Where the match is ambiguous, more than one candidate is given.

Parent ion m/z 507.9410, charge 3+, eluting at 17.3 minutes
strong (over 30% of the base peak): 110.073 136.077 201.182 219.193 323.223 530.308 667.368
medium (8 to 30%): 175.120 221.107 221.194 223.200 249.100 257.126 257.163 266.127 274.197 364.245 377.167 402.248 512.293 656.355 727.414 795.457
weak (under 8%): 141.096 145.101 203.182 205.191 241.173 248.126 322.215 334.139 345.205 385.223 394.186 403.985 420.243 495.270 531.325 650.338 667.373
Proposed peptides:
  (+304.21)-TSYAQHQQVR [0.99]
Modifications: an iTRAQ 8-plex tag on the N-terminus
Elemental formula: C58[13C]7H104N21[15N]O20
Calculated mass: 1520.8002 Da
Mass error: +0.6 ppm
Bonds covered: 5 of 9
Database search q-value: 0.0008
Protein's organism: Homo sapiens
Precursor neutral mass: 1520.801 Da
Fragment matches: imm. H at 110.073; imm. Y at 136.077; y1+ at 175.120; y2-NH3+ at 257.163; y3-NH3+ at 385.223; int QHQ at 394.186; y3+ at 402.248; y4-H2O+ at 512.293; y4+ at 530.308; y5-NH3+ at 650.338; b3+ at 656.355; y5+ at 667.368

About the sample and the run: The sample comes from Homo sapiens. The digestion used trypsin. Instrument = TripleTOF 5600.